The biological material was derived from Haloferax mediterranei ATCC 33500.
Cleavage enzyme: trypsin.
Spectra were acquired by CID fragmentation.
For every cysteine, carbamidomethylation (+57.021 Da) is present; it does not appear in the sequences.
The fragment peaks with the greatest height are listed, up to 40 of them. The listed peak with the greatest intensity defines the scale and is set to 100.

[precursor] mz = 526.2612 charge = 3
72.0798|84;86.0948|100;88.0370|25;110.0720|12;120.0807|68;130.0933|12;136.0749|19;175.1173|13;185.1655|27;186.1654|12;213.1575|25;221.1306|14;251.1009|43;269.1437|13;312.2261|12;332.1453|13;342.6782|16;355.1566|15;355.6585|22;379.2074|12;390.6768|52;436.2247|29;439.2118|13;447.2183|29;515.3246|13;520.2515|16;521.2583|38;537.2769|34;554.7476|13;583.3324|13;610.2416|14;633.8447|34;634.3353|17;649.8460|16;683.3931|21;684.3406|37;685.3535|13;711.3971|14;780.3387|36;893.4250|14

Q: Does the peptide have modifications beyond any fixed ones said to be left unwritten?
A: No, none.

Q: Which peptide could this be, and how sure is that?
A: {"DYGHHVAIFTGGFR": "secure"}

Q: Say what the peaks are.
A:
86.0948  immonium L/I
72.0798  immonium V
120.0807  immonium F
390.6768  b7²⁺
251.1009  a2
684.3406  y6
780.3387  b7
537.2769  y5
447.2183  b8²⁺
436.2247  y4
136.0749  immonium Y
520.2515  precursor-H2O³⁺
649.8460  y12²⁺
342.6782  y6²⁺
355.1566  b6²⁺
610.2416  b5
893.4250  b8
175.1173  y1
332.1453  int GHH
269.1437  y5²⁺
110.0720  immonium H
379.2074  y3

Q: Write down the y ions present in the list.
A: y1, y3, y4, y5, y6 and y12.